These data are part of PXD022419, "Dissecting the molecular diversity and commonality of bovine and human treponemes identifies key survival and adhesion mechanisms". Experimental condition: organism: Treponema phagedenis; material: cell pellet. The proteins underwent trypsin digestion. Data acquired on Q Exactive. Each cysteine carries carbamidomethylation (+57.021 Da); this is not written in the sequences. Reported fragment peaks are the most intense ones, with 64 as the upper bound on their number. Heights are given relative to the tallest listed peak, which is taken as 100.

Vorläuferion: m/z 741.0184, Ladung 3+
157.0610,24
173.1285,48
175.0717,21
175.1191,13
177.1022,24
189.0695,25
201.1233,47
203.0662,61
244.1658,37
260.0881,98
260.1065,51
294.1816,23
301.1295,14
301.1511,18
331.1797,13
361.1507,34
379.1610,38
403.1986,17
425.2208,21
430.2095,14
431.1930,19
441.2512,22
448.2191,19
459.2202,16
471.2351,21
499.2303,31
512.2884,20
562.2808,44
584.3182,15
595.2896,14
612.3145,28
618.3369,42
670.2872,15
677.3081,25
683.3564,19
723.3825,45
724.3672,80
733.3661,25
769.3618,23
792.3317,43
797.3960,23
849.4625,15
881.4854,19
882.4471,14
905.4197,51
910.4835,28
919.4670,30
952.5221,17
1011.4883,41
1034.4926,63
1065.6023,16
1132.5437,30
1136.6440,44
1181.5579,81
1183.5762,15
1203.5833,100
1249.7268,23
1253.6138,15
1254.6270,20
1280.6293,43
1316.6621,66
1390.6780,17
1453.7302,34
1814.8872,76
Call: SDGFPTYHLANIIDDHFMK (99%)
Formula: C101H145N25O30S | Theoretical neutral mass: 2220.0310 Da | Mass error: +1.1 ppm | Bond coverage: 12 of 18 | Order taken from the database: S1-D2, P5-Y7, N11-I12, F17-K19
What each peak is: 175.0717 -> a2+; 203.0662 -> b2+; 260.0881 -> b3+; 403.1986 -> int GFPT; 425.2208 -> y3+; 499.2303 -> int PTYH; 562.2808 -> y4+; 612.3145 -> int PTYHL; 677.3081 -> y5+; 792.3317 -> y6+; 905.4197 -> y7+; 1132.5437 -> y9+; 1203.5833 -> y10+; 1316.6621 -> y11+; 1453.7302 -> y12+; 1814.8872 -> y15+